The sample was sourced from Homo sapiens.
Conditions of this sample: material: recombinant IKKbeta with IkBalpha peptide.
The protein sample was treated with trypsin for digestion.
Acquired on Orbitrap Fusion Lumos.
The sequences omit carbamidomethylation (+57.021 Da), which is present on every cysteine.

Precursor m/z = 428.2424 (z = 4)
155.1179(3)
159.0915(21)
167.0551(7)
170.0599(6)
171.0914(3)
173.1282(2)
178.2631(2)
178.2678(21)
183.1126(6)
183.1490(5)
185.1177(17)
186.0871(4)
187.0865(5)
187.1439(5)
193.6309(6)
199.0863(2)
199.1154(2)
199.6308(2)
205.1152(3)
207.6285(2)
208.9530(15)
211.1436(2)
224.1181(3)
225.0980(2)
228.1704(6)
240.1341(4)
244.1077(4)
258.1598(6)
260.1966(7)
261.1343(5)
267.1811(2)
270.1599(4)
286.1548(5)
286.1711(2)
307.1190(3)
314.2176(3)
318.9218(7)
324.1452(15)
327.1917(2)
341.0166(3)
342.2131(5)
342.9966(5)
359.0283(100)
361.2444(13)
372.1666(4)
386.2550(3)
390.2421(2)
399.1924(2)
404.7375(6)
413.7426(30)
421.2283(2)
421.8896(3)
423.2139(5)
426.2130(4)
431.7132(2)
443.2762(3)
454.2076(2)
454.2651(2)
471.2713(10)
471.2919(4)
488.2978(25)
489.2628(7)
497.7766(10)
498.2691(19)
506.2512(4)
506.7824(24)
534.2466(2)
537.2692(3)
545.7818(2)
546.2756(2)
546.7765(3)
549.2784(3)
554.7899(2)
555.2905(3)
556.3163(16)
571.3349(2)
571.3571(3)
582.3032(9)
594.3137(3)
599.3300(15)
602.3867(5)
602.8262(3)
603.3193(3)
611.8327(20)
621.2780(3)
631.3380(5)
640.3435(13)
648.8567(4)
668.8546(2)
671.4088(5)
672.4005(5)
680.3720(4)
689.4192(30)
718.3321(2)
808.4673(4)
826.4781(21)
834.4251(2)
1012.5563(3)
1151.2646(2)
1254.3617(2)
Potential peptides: {"KVWGQVWHSIQTLK": "99%"}
Mods: none; Monoisotopic mass: 1708.9413 Da; Precursor error: -0.5 ppm; Protein match: Inhibitor of nuclear factor kappa-B kinase subunit beta (IKBKB, O14920); Measured neutral mass: 1708.940 Da; Order not shown by the fragments: K1-V2, I10-Q11, L13-K14
Matched peaks:
159.0915  immonium W
186.0871  internal-GQ
199.1154  b3-17^2
207.6285  b3^2
211.1436  b2-17
225.0980  internal-HS
228.1704  b2
244.1077  internal-WG
258.1598  internal-VW-28
260.1966  y2
286.1548  internal-VW
324.1452  internal-WH
361.2444  y3
372.1666  internal-WGQ
386.2550  a3
404.7375  y7-18^2
413.7426  y7^2
423.2139  internal-VWH
443.2762  a4
471.2713  b4
471.2919  y4-18
497.7766  y8-18^2
498.2691  y8-17^2
506.7824  y8^2
545.7818  b9-18^2
546.2756  b9-17^2
546.7765  b9-17^2+i
554.7899  b9^2
555.2905  b9^2+i
556.3163  y9^2
571.3349  a5
582.3032  b5-17
599.3300  b5
602.3867  y5
611.8327  y10-17^2
640.3435  y11-17^2
648.8567  y11^2
671.4088  y6-18
689.4192  y6
808.4673  y7-18
826.4781  y7
1012.5563  y8